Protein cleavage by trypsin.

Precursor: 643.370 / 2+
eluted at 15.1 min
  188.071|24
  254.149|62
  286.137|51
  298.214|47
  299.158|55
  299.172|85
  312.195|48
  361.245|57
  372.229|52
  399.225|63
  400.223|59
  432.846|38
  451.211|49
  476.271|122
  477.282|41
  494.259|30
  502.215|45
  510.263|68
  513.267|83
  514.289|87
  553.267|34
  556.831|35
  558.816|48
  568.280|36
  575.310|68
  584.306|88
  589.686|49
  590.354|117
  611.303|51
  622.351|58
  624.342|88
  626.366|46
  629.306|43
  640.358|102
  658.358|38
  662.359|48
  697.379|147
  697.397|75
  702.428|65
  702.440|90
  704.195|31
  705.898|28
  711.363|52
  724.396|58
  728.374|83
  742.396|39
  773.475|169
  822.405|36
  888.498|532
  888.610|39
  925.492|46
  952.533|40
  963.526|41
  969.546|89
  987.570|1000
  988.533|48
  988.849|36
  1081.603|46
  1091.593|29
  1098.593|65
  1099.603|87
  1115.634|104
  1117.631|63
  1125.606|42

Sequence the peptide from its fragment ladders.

Precursor (2+) at m/z 643.370: neutral mass 1284.725 Da.

y ladder, read from the C-terminal end, beginning with water plus a proton (19.018):
y(n) 361.245: +342.227 = a gap of unknown composition
y(n) 476.271: +115.026 = D
y(n) 702.440: +226.169 = maybe L/I + L/I
y(n) 773.475: +71.035 = A
y(n) 888.498: +115.023 = D
y(n) 987.570: +99.072 = V
y(n) 1115.634: +128.064 = Q
What remains between the final y ion and the whole peptide (MH+)? 170.10 = L/I with the terminal +57.02

b series read N-terminus first; origin at a proton (1.007):
b(n) 299.172: +298.165 = a gap of unknown composition
b(n) 513.267: +214.095 = a gap that fits D + V (order open)
b(n) 584.306: +71.039 = A
b(n) 697.397: +113.091 = L/I
b(n) 925.492: +228.095 = a gap that fits D + L/I, or E + V, or M + P, or N + N (order open)
From the last b ion to the whole peptide (MH+ - H2O): 342.23 = a gap of unknown composition

From b 697.397, y 476.271 and the neutral mass: 113.07 = L/I

Result: [Carbamidomethyl]-LQVDALLD(342.227 Da), incomplete where a mass is shown. L stands for leucine or isoleucine, which have the same mass.

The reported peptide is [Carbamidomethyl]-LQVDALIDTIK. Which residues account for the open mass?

The gap of 342.227 is TIK, calculated 342.227.
The peptide's calculated mass is 1284.729 Da.

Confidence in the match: 85%
Fragment matches:
- 298.214: ALI internal
- 299.172: b_2
- 361.245: y_3
- 399.225: VDAL internal
- 476.271: y_4
- 513.267: b_4
- 584.306: b_5
- 697.397: b_6
- 702.440: y_6
- 773.475: y_7
- 888.498: y_8
- 925.492: b_8
- 969.546: y_9-H2O
- 987.570: y_9
- 1098.593: y_10-NH3
- 1099.603: y_10-NH3 isotope
- 1115.634: y_10